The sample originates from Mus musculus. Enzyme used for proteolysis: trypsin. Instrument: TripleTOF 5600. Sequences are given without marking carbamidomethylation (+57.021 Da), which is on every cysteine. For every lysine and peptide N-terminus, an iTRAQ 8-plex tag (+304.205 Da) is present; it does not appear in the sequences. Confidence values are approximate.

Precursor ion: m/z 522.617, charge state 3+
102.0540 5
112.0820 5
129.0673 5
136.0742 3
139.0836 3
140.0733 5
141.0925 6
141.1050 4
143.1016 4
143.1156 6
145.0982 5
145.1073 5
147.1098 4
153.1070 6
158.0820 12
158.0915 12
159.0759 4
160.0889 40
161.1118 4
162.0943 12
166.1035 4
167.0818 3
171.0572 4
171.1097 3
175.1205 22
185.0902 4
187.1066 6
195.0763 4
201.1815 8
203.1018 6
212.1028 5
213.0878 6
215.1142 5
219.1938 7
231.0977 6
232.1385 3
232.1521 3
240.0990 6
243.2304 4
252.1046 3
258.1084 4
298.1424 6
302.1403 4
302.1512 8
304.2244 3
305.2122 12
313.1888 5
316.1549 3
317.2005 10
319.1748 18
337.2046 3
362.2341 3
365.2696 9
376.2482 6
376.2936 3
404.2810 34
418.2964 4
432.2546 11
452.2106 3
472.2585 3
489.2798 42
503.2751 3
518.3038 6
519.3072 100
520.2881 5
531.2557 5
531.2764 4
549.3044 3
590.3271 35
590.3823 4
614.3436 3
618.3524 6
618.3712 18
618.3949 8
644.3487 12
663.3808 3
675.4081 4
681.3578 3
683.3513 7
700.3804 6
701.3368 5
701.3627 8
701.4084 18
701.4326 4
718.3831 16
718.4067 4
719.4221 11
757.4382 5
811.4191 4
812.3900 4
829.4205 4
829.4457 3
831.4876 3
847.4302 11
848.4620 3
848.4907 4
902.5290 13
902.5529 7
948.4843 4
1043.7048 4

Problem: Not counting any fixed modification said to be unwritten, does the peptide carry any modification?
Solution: No modification to report.

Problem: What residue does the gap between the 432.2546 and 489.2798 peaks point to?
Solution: With a residue mass of 57.0215, glycine (G) matches the gap of 57.0252.

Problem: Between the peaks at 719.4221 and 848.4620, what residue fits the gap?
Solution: A residue mass of 129.0426, that of glutamate (E), matches the observed gap of 129.0399.

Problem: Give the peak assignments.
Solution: 175.1205 [y(1)+ +R], 232.1385 [y(2)+ +G], 319.1748 [y(3)+ +S], 160.0889 [y(3)++], 432.2546 [y(4)+ +L], 489.2798 [y(5)+ +G], 590.3271 [y(6)+ +T], 718.3831 [y(7)+ +Q], 847.4302 [y(8)+ +E], 948.4843 [y(9)+ +T], 404.2810 [b(1)+ +V], 519.3072 [b(2)+ +D], 618.3712 [b(3)+ +V], 719.4221 [b(4)+ +T], 848.4620 [b(5)+ +E], 158.0915 [y(1)-NH3+], 215.1142 [y(2)-NH3+], 302.1512 [y(3)-NH3+], 472.2585 [y(5)-NH3+], 700.3804 [y(7)-H2O+], 701.3627 [y(7)-NH3+], 829.4205 [y(8)-H2O+], 701.4084 [b(4)-H2O+], 376.2936 [a(1)+], 590.3823 [a(3)+], 159.0759 [int TG], 203.1018 [int TE-CO], 213.0878 [int TE-H2O], 231.0977 [int TE], 240.0990 [int EQ-H2O], 258.1084 [int EQ], 102.0540 [E immonium], 305.2122 [tag ion]

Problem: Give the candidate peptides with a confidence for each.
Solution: VDVTEQTGLSGR
Match confidence: secure